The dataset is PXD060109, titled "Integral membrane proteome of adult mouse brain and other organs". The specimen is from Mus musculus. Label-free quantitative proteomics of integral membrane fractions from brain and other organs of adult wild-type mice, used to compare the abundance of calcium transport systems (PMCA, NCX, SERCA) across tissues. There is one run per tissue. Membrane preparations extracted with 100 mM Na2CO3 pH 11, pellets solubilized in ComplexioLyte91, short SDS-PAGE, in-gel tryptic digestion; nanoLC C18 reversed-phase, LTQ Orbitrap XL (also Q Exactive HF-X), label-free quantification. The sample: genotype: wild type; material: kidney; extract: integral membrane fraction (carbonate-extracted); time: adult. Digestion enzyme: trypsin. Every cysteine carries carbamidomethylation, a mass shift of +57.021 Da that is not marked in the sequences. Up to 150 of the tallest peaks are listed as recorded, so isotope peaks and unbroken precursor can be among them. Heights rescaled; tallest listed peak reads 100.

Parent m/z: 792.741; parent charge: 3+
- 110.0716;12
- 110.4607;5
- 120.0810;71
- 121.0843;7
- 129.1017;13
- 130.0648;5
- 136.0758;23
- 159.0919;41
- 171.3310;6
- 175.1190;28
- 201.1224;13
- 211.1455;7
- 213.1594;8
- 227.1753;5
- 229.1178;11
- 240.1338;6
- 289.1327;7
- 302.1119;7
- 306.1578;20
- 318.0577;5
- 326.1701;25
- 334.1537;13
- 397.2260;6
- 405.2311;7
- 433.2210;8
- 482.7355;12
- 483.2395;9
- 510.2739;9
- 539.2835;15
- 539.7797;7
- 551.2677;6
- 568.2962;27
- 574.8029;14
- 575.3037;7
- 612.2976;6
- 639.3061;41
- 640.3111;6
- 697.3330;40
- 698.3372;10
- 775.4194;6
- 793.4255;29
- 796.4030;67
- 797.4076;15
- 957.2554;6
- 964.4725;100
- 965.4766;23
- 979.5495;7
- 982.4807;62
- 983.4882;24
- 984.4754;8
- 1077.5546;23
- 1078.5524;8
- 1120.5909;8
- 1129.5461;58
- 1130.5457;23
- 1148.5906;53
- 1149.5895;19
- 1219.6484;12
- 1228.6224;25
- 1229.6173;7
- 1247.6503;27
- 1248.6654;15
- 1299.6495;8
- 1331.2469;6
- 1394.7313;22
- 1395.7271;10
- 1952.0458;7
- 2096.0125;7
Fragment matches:
175.1190	y1
306.1578	y2
405.2311	y3
568.2962	y4
697.3330	y5
796.4030	y6
982.4807	y7
1129.5461	y8
1228.6224	y9
1299.6495	y10
510.2739	b4
639.3061	b5
964.4725	b8
482.7355	b8(2+)
1077.5546	b9
539.2835	b9(2+)
1148.5906	b10
574.8029	b10(2+)
1247.6503	b11
1394.7313	b12
289.1327	y2-NH3
551.2677	y4-NH3
201.1224	internal LD-CO
211.1455	internal PI
229.1178	internal LD
326.1701	internal PLD
334.1537	internal FW
433.2210	internal VFW
120.0810	F immonium
136.0758	Y immonium
159.0919	W immonium
121.0843	F immonium isotope
483.2395	b8(2+) isotope
575.3037	b10(2+) isotope
640.3111	b5 isotope
698.3372	y5 isotope
797.4076	y6 isotope
965.4766	b8 isotope
983.4882	y7 isotope
1078.5524	b9 isotope
1130.5457	y8 isotope
1149.5895	b10 isotope
1229.6173	y9 isotope
1395.7271	b12 isotope
Rank 1: [+27.9949]-DRPIEPLDLAVFWVEYVMR
Certainty: moderate
Precursor neutral mass: 2375.201 Da